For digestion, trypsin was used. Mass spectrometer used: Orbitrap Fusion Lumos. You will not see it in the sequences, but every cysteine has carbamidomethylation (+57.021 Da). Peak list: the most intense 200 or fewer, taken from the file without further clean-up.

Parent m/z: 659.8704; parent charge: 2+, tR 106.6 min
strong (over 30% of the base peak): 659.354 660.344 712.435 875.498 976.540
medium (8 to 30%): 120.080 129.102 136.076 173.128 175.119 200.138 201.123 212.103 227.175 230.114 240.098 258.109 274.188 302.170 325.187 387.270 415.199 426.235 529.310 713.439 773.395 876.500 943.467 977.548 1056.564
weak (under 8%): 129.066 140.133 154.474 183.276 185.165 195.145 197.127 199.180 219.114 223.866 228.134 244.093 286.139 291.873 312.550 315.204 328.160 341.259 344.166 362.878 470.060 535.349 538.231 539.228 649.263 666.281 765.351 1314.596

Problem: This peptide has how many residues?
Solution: Residue count: 12.

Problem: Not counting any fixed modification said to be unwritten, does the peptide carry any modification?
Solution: No modification to report.

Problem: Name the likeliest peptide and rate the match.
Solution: AASLTYPLDLVR, very strong, 99%

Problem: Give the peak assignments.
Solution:
712.44 y6
976.54 y8
875.50 y7
977.55 y8 isotope
175.12 y1
173.13 SL-CO internal
713.44 y6 isotope
876.50 y7 isotope
212.10 b3-H2O
230.11 b3
136.08 immonium Y
201.12 SL internal
325.19 b4-H2O
387.27 y3
426.24 b5-H2O
302.17 SLT internal
274.19 y2

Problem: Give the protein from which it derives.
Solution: Mitochondrial coenzyme A transporter SLC25A42 (SLC25A42, Q86VD7), residues 145 to 156.